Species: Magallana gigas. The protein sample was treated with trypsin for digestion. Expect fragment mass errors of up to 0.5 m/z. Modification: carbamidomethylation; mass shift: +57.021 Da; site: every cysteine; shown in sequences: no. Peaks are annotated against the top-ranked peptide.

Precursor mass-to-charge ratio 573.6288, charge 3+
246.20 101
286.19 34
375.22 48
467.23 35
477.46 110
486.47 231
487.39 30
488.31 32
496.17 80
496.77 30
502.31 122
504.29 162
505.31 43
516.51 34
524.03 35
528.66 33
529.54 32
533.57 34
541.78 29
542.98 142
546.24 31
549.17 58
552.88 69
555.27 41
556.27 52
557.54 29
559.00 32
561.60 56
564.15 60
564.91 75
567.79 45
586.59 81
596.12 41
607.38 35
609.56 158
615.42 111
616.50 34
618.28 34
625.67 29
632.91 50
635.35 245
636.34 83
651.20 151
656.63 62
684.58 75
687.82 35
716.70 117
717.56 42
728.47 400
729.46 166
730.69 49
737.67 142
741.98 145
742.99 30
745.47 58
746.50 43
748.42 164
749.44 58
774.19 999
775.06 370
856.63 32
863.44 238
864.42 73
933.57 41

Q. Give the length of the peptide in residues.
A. 14 residues long.

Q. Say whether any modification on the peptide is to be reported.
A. No, there is none to report.

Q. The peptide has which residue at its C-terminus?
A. R = arginine.

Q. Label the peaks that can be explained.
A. 246.20 y2 +AR; 375.22 y3 +E; 504.29 y4 +E; 635.35 y5 +M; 748.42 y6 +L; 863.44 y7 +D; 552.88 y9++ +LK; 609.56 y10++ +L; 502.31 b4; 615.42 b5 +L; 728.47 b6 +L; 856.63 b7 +K; 486.47 b8++ +D; 542.98 b9++ +L; 737.67 b12++ +MEE; 618.28 y5-NH3; 477.46 b8-H2O++; 505.31 y4 iso1; 616.50 b5 iso1; 636.34 y5 iso1; 729.46 b6 iso1; 749.44 y6 iso1; 864.42 y7 iso1

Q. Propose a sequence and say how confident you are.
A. TREDLLKDLMEEAR (99%)

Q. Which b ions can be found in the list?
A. b4, b5, b6, b7, b8, b9 and b12.

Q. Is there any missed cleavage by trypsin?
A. Cleavage did not occur after R2 and K7; the total is 2.

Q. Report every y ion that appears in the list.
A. y2, y3, y4, y5, y6, y7, y9 and y10.